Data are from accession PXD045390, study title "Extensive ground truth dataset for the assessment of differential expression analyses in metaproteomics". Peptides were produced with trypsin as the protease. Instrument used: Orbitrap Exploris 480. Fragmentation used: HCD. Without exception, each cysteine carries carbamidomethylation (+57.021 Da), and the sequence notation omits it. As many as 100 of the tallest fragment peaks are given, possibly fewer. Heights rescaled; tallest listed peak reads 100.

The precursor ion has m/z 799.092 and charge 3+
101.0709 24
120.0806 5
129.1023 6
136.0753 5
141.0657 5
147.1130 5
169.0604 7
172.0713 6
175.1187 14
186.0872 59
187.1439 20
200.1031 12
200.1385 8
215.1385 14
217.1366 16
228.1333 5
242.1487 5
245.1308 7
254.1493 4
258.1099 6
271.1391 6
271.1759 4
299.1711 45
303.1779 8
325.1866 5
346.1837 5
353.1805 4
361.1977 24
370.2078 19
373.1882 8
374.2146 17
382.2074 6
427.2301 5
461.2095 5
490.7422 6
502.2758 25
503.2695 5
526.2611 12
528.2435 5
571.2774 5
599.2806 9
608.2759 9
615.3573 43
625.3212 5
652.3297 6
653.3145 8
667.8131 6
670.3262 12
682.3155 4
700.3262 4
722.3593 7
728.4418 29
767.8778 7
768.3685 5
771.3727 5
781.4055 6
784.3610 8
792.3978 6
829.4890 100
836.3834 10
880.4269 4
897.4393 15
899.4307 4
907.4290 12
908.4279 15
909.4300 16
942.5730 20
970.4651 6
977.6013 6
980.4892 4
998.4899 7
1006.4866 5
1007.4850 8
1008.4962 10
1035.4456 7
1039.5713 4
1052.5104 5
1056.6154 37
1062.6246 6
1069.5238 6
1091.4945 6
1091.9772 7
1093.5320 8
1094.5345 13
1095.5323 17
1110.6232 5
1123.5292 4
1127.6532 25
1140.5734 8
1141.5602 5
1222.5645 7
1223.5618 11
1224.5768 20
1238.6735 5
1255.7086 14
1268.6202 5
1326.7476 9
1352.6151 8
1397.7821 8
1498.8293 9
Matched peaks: 175.1187 (y1 +R); 303.1779 (y2 +Q); 374.2146 (y3 +A); 502.2758 (y4 +Q); 615.3573 (y5 +L); 728.4418 (y6 +I); 829.4890 (y7 +T); 942.5730 (y8 +I); 1056.6154 (y9 +N); 1127.6532 (y10 +A); 1255.7086 (y11 +Q); 1326.7476 (y12 +A); 1397.7821 (y13 +A); 1498.8293 (y14 +T); 186.0872 (b2 +AN); 299.1711 (b3 +L); 370.2078 (b4 +A); 427.2301 (b5 +G); 599.2806 (b7 +GD); 784.3610 (b9 +AN); 897.4393 (b10 +I); 998.4899 (b11 +T); 1069.5238 (b12 +A); 1140.5734 (b13 +A); 1268.6202 (b14 +Q); 1110.6232 (y10-NH3); 1238.6735 (y11-NH3); 169.0604 (b2-NH3); 353.1805 (b4-NH3); 1052.5104 (b12-NH3); 1123.5292 (b13-NH3); 271.1759 (a3); 187.1439 (internal IT-CO); 200.1031 (internal AQ); 200.1385 (internal NL-CO); 215.1385 (internal IT); 228.1333 (internal NL); 242.1487 (internal LQ); 271.1391 (internal AAQ); 101.0709 (imm. Q)
Rank 1: ANLAGGDANITAAQANITILQAQR
P(correct): 99%
Not ruled out: nothing close
Elemental formula: C100H171N33O35 | Explained intensity: 59% | Cleavages seen: 20 of 23 | Neutral mass: 2394.254 Da | Residues the ladder does not order: A1-N2, G6-D7, A8-N9
Likely also present: MLQESVDALFDNGR/2 at m/z 797.88, with 245.1308 (b2); 346.1837 (y3); 373.1882 (b3); 461.2095 (y4); 608.2759 (y5); 792.3978 (y7); 907.4290 (y8); 1093.5320 (y10); 1222.5645 (y11)